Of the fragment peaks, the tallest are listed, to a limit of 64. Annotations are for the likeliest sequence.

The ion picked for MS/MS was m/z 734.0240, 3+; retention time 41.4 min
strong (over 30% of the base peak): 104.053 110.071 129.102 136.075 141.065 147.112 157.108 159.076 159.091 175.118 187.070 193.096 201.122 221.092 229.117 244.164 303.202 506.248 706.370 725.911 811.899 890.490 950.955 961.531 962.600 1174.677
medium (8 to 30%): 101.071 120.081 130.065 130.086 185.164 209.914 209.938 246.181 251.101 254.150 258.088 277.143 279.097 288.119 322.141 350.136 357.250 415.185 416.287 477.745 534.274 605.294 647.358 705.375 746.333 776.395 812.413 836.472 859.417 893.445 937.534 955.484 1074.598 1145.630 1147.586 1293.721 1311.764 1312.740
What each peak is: Imm-Y 136.075, y1 147.112, b2 187.070, y1-18 129.102, y3 303.202, Imm-H 110.071, a2 159.076, y17^2 950.955, y15^2 811.899, y10 1074.598, y16^2 893.445, y9 937.534, y4 416.287, y11 1145.630, y1-17 130.086, y14^2 776.395, internal-DYA 350.136, b4 415.185, internal-TYG 322.141, y2 246.181
Candidate: ADIDYANYEAHTTYGVIGVK - 99%
Chemical formula: C99H146N24O33
Calculated monoisotopic mass: 2199.0484 Da
Matched intensity: 35%
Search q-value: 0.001
Measured neutral mass: 2199.050 Da
Stretches of unproven order: A1-D2, N7-E9, T12-V16
Probable second peptide in the scan: RHPDYSVVLLLR (2+, m/z 734.42): y1 175.118, b4 506.248, y8 962.600, y10 1174.677, b11 1293.721

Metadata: The peptides result from digestion with trypsin. The data come from Q Exactive HF-X.